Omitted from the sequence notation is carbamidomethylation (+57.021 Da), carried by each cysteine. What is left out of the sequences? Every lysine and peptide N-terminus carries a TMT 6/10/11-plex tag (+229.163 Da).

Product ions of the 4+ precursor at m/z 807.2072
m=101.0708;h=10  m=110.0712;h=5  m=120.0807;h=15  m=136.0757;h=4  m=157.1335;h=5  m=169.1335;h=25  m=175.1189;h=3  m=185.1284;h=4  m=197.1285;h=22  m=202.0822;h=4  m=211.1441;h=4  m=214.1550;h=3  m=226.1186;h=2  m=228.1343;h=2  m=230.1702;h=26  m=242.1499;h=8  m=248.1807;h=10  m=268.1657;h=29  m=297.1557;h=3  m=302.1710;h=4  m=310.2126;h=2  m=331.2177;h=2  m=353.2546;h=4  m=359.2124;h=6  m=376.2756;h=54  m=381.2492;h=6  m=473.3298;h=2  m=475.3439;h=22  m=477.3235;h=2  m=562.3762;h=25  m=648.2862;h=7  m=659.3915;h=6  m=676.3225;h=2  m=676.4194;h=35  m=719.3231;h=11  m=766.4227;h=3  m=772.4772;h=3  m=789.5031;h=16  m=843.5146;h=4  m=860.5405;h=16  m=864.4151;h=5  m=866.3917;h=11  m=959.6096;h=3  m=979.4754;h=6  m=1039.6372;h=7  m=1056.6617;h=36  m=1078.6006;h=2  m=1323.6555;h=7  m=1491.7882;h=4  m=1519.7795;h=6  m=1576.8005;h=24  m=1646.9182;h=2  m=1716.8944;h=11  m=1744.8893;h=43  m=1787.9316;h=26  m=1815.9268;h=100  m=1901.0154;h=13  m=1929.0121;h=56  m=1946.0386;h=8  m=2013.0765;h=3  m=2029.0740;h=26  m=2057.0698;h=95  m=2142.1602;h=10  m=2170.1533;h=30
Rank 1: ECEAFLSTRPVGPAALQLPVALNSVK (prob. 0.99)
Mods: only the fixed ones
Elemental formula: C139[13C]8H243N35[15N]2O41S
Monoisotopic mass: 3224.7997 Da
Precursor error: -0.0 ppm
Explained intensity: 94%
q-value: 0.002
Source protein: Envoplakin (EVPL, Q92817)
Order not shown by the fragments: C2-E3, S7-R9, P10-V11, P13-A14
Ion assignments:
m/z 101.0708: imm. Q
m/z 120.0807: imm. F
m/z 157.1335: int(AL-CO)
m/z 169.1335: int(PV-CO)
m/z 185.1284: int(AL)
m/z 197.1285: int(PV)
m/z 202.0822: int(NS)
m/z 211.1441: int(LP)
m/z 214.1550: int(LQ-CO)
m/z 226.1186: int(GPA)
m/z 228.1343: int(LN)
m/z 230.1702: intact tag
m/z 242.1499: int(LQ)
m/z 268.1657: int(PVA)
m/z 297.1557: int(GPAA)
m/z 302.1710: int(LST)
m/z 310.2126: int(LPV)
m/z 331.2177: a(1)
m/z 359.2124: b(1)
m/z 376.2756: y(1)
m/z 381.2492: int(LPVA)
m/z 475.3439: y(2)
m/z 562.3762: y(3)
m/z 648.2862: b(3)
m/z 659.3915: y(4)-NH3
m/z 676.4194: y(4)
m/z 719.3231: b(4)
m/z 772.4772: y(5)-NH3
m/z 789.5031: y(5)
m/z 843.5146: y(6)-NH3
m/z 860.5405: y(6)
m/z 866.3917: b(5)
m/z 959.6096: y(7)
m/z 979.4754: b(6)
m/z 1039.6372: y(8)-NH3
m/z 1056.6617: y(8)
m/z 1323.6555: b(9)
m/z 1491.7882: a(11)
m/z 1519.7795: b(11)
m/z 1576.8005: b(12)
m/z 1716.8944: a(14)
m/z 1744.8893: b(14)
m/z 1787.9316: a(15)
m/z 1815.9268: b(15)
m/z 1901.0154: a(16)
m/z 1929.0121: b(16)
m/z 2029.0740: a(17)
m/z 2057.0698: b(17)
m/z 2142.1602: a(18)
m/z 2170.1533: b(18)

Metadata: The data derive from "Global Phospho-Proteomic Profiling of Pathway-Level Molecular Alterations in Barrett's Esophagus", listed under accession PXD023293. Species: Homo sapiens. Sample details: material: esophageal biopsy; multiplexed: Barrett's esophagus, paired adjacent normal and non-Barrett's control biopsies. Proteins were proteolysed with trypsin. The instrument in this experiment was Q Exactive HF-X. Where isotope peaks gave a fragment's charge, it was converted to its singly charged m/z.